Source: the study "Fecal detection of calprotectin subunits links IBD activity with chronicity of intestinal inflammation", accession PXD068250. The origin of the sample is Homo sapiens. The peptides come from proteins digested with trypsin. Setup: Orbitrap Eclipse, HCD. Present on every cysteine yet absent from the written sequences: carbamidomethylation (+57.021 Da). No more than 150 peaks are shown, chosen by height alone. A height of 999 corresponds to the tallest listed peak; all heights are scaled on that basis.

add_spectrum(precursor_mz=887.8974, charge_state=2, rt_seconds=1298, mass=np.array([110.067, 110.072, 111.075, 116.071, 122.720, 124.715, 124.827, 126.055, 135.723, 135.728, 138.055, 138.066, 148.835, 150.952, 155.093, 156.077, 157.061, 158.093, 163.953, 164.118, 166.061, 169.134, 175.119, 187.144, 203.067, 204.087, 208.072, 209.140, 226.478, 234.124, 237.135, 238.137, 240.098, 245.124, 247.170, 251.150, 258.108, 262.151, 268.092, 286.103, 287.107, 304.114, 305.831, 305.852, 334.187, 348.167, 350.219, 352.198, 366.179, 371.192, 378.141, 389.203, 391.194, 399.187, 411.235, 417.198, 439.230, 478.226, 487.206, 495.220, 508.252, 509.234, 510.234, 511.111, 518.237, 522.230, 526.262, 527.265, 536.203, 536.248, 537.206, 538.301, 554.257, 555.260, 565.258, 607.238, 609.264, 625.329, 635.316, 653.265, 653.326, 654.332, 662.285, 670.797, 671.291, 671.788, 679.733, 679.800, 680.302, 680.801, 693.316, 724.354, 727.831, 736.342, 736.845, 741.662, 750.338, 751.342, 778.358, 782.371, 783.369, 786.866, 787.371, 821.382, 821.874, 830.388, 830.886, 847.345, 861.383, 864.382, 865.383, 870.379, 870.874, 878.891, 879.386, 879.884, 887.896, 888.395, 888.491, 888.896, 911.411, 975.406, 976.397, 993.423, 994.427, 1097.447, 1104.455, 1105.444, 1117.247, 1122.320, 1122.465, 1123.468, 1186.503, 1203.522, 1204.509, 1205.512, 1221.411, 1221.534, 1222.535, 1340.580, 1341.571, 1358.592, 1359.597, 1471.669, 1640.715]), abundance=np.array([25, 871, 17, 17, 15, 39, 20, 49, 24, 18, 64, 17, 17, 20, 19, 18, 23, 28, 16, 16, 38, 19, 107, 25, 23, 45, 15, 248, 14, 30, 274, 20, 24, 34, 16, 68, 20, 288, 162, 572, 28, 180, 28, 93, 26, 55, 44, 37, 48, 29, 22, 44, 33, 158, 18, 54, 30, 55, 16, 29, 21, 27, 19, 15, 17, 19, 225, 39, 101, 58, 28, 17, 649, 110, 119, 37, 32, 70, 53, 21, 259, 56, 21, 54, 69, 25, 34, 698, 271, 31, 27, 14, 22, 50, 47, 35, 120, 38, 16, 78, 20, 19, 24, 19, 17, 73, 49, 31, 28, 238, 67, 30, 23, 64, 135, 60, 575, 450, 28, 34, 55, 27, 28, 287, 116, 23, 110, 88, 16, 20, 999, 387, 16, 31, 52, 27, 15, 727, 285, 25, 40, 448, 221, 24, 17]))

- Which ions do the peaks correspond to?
  1122.465 [y(10)], 110.072 [immonium H], 1221.534 [y(11)], 679.800 [y(12)(2+)], 554.257 [b(5)], 887.896 [p(2+)], 286.103 [b(3)-H2O], 888.395 [p(2+) 13C], 1358.592 [y(12)], 1123.468 [y(10) 13C], 262.151 [y(2)], 993.423 [y(9)], 1222.535 [y(11) 13C], 237.135 [internal-HV], 680.302 [y(12)(2+) 13C], 653.326 [b(6)], 209.140 [internal-HV-CO], 864.382 [y(8)], 526.262 [a(5)], 1359.597 [y(12) 13C], 304.114 [b(3)], 399.187 [b(4)-H2O], 879.386 [p-NH3(2+)], 750.338 [y(7)], 565.258 [y(5)], 994.427 [y(9) 13C], 555.260 [b(5) 13C], 1104.455 [y(10)-H2O], 175.119 [y(1)], 1105.444 [y(10)-NH3], 782.371 [b(7)], 830.388 [y(15)(2+)], 625.329 [a(6)], 671.291 [y(12)-NH3(2+)], 251.150 [internal-IH], 865.383 [y(8) 13C], 878.891 [p-H2O(2+)], 879.884 [p-NH3(2+) 13C], 536.248 [b(5)-H2O], 654.332 [b(6) 13C], 478.226 [y(4)], 911.411 [b(8)], 348.167 [internal-HVE-H2O], 417.198 [b(4)], 670.797 [y(12)-H2O(2+)], 635.316 [b(6)-H2O], 1204.509 [y(11)-NH3], 736.342 [y(13)(2+)], 830.886 [y(15)(2+) 13C], 366.179 [internal-HVE], 736.845 [y(13)(2+) 13C], 350.219 [internal-IHV], 389.203 [a(4)], 1341.571 [y(12)-NH3], 527.265 [a(5) 13C], 751.342 [y(7) 13C], 352.198 [internal-TIH], 245.124 [y(2)-NH3], 888.896 [p(2+) 13C2], 391.194 [y(3)], 1203.522 [y(11)-H2O], 680.801 [y(12)(2+) 13C2], 439.230 [internal-STIH], 495.220 [internal-HVEE], 287.107 [b(3)-H2O 13C], 976.397 [y(9)-NH3], 158.093 [y(1)-NH3], 693.316 [y(6)], 975.406 [y(9)-H2O], 1205.512 [y(11)-NH3 13C], 334.187 [internal-TIH-H2O], 1340.580 [y(12)-H2O], 671.788 [y(12)-NH3(2+) 13C], 787.371 [y(14)(2+) 13C], 1471.669 [y(13)], 203.067 [b(2)], 727.831 [y(13)-NH3(2+)], 238.137 [internal-HV 13C], 783.369 [b(7) 13C], 786.866 [y(14)(2+)], 821.382 [y(15)-H2O(2+)], 111.075 [immonium H 13C], 778.358 [y(14)-NH3(2+)]

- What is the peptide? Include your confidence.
  * DSTIHVEENGQSSESR, probability 0.99

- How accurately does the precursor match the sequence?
  Calc. m/z 887.8956, error +2.1 ppm.

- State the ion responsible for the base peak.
  The ion at m/z 1122.465 is y(10), corresponding to the last 10 residues (EENGQSSESR), charge 1+.

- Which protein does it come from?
  Pancreatic secretory granule membrane major glycoprotein GP2 (GP2, P55259), residues 427 to 442.